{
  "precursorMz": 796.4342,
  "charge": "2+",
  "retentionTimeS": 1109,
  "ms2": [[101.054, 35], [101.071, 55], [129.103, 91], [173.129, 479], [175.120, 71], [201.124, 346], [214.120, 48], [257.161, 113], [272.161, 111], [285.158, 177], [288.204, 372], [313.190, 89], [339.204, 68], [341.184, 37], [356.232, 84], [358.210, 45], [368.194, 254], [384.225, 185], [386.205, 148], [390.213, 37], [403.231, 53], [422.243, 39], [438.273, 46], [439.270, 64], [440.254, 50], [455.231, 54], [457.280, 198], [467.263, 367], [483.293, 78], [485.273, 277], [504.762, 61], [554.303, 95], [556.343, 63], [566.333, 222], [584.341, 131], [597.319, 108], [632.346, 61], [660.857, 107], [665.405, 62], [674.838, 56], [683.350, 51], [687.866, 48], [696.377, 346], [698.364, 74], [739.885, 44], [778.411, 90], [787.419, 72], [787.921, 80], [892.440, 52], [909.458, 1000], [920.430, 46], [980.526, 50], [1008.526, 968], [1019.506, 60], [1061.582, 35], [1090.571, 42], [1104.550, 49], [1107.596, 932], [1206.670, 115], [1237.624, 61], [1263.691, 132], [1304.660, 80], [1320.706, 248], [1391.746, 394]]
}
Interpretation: TVAGGVVVNPTGHDLR [secure]
PTMs: none
Molecular formula: C68H114N22O22
Calculated monoisotopic mass: 1590.8478 Da
Bonds covered: 12 of 15
Source protein: Selenocysteine-specific elongation factor (selB, Q72ER9)
Location: 346-361
Order not fixed by the main ion series: T1-V2, N9-P10, G12-H13
Fragment assignments: y8 = 909.46, y9 = 1008.53, y10 = 1107.60, a2 = 173.13, y14 = 1391.75, y2 = 288.20, b6-H2O = 467.26, y14(2+) = 696.38, b2 = 201.12, b6 = 485.27, b5-H2O = 368.19, y13 = 1320.71, b7-H2O = 566.33, a6 = 457.28, int. VAGG = 285.16, b5 = 386.21, y12 = 1263.69, b7 = 584.34, y11 = 1206.67, b3 = 272.16, y5 = 597.32, y13(2+) = 660.86, y10(2+) = 554.30, int. VVN = 313.19, b14 = 1304.66, precursor-NH3(2+) = 787.92, y6 = 698.36, y1 = 175.12, a7 = 556.34, b8-H2O = 665.41, y9(2+) = 504.76, y12(2+) = 632.35, y8(2+) = 455.23, y3 = 403.23, int. VN = 214.12, y14-NH3(2+) = 687.87, a5 = 358.21, y10-NH3 = 1090.57

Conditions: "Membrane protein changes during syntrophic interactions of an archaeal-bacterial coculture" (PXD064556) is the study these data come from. Species listed for the study: Nitratidesulfovibrio vulgaris str. Hildenborough and Methanococcus maripaludis S2. Digestion protease: trypsin. MS2 spectra: HCD, acquired on Orbitrap Exploris 480.